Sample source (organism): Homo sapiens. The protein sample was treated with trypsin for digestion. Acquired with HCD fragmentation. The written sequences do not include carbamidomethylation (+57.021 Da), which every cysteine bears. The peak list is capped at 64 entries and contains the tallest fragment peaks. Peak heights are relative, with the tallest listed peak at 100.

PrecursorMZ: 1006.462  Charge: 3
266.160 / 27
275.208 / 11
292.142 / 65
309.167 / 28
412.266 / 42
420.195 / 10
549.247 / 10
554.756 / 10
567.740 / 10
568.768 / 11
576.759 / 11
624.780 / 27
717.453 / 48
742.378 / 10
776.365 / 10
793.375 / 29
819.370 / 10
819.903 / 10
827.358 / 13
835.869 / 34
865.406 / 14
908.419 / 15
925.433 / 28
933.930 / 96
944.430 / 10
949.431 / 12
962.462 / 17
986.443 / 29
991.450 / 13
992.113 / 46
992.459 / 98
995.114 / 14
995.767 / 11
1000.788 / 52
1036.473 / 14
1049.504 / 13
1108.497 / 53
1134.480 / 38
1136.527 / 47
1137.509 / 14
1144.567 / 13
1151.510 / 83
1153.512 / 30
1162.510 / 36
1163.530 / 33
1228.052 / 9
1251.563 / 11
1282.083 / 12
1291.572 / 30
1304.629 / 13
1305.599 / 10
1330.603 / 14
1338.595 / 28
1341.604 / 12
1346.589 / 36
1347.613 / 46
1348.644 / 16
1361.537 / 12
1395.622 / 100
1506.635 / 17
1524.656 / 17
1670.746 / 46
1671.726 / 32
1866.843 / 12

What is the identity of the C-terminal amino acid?
K = lysine.

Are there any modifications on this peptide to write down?
Yes. Reportable: carbamylation on the N-terminus.

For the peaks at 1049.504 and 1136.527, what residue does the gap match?
Difference 87.023, in line with serine (S) (residue mass 87.032).

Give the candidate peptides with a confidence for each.
[+43.0058]-KHQEVQDQDPVFQGSDSSGYQSDHKK
Confidence in the match: high, 99%

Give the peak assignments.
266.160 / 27 [internal HK]
275.208 / 11 [y2]
292.142 / 65 [b2-NH3]
309.167 / 28 [b2]
412.266 / 42 [y3]
420.195 / 10 [b3-NH3]
549.247 / 10 [b4-NH3]
554.756 / 10 [?]
567.740 / 10 [b9-NH3 2+]
568.768 / 11 [y10 2+]
576.759 / 11 [?]
624.780 / 27 [b10 2+]
717.453 / 48 [?]
742.378 / 10 [y6]
776.365 / 10 [b6-NH3]
793.375 / 29 [?]
819.370 / 10 [?]
819.903 / 10 [?]
827.358 / 13 [y15-NH3 2+]
835.869 / 34 [y15 2+]
865.406 / 14 [?]
908.419 / 15 [b7]
925.433 / 28 [y17-NH3 2+]
933.930 / 96 [y17 2+]
944.430 / 10 [?]
949.431 / 12 [?]
962.462 / 17 [y8]
986.443 / 29 [?]
991.450 / 13 [y18 2+]
992.113 / 46 [?]
992.459 / 98 [?]
995.114 / 14 [?]
995.767 / 11 [?]
1000.788 / 52 [prec-NH3 3+]
1036.473 / 14 [b8]
1049.504 / 13 [y9]
1108.497 / 53 [?]
1134.480 / 38 [b9-NH3]
1136.527 / 47 [y10]
1137.509 / 14 [?]
1144.567 / 13 [?]
1151.510 / 83 [b9]
1153.512 / 30 [?]
1162.510 / 36 [?]
1163.530 / 33 [?]
1228.052 / 9 [?]
1251.563 / 11 [y11]
1282.083 / 12 [y23-H2O 2+]
1291.572 / 30 [?]
1304.629 / 13 [?]
1305.599 / 10 [?]
1330.603 / 14 [b11-NH3]
1338.595 / 28 [y12]
1341.604 / 12 [?]
1346.589 / 36 [y24-NH3 2+]
1347.613 / 46 [b11]
1348.644 / 16 [?]
1361.537 / 12 [?]
1395.622 / 100 [y13]
1506.635 / 17 [y14-NH3]
1524.656 / 17 [?]
1670.746 / 46 [y15]
1671.726 / 32 [?]
1866.843 / 12 [y17]

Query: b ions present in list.
b2, b7, b8, b9, b10 and b11.

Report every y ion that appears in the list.
y2, y3, y6, y8, y9, y10, y11, y12, y13, y15, y17 and y18.

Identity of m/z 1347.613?
mz=1347.613; ion=b11; description=the first 11 residues (KHQEVQDQDPV), charge 1+

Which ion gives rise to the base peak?
Identity of m/z 1395.622: y13 - the last 13 residues (GSDSSGYQSDHKK), charge 1+.